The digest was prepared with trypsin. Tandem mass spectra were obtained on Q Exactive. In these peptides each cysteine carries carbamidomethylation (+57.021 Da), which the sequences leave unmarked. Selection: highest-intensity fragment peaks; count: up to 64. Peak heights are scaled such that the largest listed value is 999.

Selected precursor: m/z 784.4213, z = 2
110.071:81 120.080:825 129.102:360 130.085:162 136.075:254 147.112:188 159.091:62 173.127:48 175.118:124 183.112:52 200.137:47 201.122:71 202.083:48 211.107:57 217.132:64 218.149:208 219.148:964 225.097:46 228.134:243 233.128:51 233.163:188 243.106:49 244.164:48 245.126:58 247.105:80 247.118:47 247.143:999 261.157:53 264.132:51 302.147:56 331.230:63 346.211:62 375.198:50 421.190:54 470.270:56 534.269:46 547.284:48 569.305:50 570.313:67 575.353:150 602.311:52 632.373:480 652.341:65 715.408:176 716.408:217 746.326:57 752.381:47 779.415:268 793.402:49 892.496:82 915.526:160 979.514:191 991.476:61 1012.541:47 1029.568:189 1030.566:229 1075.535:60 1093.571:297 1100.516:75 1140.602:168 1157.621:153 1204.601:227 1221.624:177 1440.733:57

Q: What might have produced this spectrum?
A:
1. KAYLVGM[Oxidation]LESEALK (95%)

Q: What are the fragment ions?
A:
147.112: y1
331.230: y3
200.137: b2
575.353: b5
632.373: b6
779.415: b7
892.496: b8
129.102: y1-H2O
130.085: y1-NH3
1075.535: y10-NH3
183.112: b2-NH3
715.408: b7-CH4SO
136.075: immonium Y

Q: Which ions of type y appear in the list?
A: y1 and y3.

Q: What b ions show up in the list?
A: b2, b5, b6, b7 and b8.